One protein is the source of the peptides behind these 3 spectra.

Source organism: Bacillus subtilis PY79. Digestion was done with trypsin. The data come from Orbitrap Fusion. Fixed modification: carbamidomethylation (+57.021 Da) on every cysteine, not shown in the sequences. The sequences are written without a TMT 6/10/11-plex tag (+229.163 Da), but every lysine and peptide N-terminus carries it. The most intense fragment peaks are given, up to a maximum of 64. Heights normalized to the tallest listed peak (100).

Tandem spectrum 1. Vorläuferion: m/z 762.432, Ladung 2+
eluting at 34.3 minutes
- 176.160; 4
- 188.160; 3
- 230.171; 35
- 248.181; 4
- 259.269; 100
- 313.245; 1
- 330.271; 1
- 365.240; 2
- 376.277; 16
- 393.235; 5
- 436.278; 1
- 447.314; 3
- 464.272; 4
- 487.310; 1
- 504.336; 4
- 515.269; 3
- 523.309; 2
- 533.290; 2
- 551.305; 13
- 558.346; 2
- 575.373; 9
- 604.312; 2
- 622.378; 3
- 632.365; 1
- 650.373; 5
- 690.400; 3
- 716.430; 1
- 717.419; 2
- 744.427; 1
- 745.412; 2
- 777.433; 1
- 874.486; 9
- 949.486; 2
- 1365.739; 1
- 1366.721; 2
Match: YASVPSDQAK
Confidence: fairly high, 90%
Annotation:
230.171 intact tag
365.240 a(1)
376.277 y(1)
393.235 b(1)
436.278 a(2)
447.314 y(2)
464.272 b(2)
523.309 a(3)
533.290 b(3)-H2O
551.305 b(3)
558.346 y(3)-NH3
575.373 y(3)
622.378 a(4)
632.365 b(4)-H2O
650.373 b(4)
690.400 y(4)
777.433 y(5)
874.486 y(6)
949.486 b(7)

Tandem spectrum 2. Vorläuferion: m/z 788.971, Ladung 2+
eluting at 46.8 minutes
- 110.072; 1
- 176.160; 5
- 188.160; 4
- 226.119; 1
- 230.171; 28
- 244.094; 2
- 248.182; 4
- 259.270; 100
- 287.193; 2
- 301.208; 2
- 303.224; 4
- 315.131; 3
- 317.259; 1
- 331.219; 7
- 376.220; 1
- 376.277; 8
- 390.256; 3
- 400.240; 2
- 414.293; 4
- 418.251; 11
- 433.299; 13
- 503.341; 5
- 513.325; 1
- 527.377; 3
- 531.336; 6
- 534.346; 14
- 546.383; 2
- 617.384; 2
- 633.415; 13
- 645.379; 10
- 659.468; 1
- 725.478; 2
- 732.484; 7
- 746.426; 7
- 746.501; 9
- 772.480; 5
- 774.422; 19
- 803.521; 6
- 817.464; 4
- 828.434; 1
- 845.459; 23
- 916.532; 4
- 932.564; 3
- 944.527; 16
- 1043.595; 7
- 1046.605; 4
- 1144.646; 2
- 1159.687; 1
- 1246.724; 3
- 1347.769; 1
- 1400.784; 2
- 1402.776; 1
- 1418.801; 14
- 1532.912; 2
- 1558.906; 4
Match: TSLNEAVVTGK
Confidence: high, 99%
Annotation:
230.171 intact tag
244.094 int(NE)
303.224 a(1)
315.131 int(NEA)
331.219 b(1)
376.277 y(1)
390.256 a(2)
400.240 b(2)-H2O
418.251 b(2)
433.299 y(2)
503.341 a(3)
513.325 b(3)-H2O
531.336 b(3)
534.346 y(3)
617.384 a(4)
633.415 y(4)
645.379 b(4)
732.484 y(5)
746.426 a(5)
774.422 b(5)
803.521 y(6)
817.464 a(6)
828.434 b(6)-NH3
845.459 b(6)
916.532 a(7)
932.564 y(7)
944.527 b(7)
1043.595 b(8)
1046.605 y(8)
1144.646 b(9)
1159.687 y(9)
1246.724 y(10)

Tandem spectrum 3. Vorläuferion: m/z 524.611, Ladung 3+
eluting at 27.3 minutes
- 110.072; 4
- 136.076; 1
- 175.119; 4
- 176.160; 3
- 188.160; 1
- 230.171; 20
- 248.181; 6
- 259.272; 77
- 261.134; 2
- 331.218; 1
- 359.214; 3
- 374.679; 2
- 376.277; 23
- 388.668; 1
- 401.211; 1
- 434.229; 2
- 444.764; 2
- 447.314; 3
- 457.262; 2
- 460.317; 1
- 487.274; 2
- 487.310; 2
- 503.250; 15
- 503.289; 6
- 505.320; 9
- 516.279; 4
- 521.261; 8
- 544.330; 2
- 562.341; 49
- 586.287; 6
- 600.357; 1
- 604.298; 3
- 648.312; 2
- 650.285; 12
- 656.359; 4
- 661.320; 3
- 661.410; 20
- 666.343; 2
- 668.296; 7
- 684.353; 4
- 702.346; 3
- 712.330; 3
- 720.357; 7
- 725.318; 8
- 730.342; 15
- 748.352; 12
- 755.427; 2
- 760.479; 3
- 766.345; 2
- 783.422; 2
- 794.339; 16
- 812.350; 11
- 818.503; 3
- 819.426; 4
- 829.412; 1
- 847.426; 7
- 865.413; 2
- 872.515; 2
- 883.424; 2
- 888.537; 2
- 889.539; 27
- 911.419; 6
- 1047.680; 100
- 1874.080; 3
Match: M[Oxidation]GSM[Oxidation]GSVVGEK
Confidence: high, 99%
Annotation:
230.171 intact tag
376.277 y(1)
434.229 b(2)
457.262 b(3)-CH4SO
487.310 y(2)-H2O
503.250 b(3)-H2O
505.320 y(2)
521.261 b(3)
544.330 y(3)-H2O
562.341 y(3)
604.298 b(4)-CH4SO
650.285 b(4)-H2O
661.320 b(5)-CH4SO
661.410 y(4)
668.296 b(4)
725.318 b(5)
748.352 b(6)-CH4SO
760.479 y(5)
794.339 b(6)-H2O
812.350 b(6)
847.426 b(7)-CH4SO
883.424 a(7)
911.419 b(7)

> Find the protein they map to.
Acetyl-coenzyme A carboxylase carboxyl transferase subunit beta (accD, C0SP93).

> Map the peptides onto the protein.
YASVPSDQAK (12-21), TSLNEAVVTGK (104-114), MGSMGSVVGEK (133-143).

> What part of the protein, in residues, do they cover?
32 out of 290 residues (11%).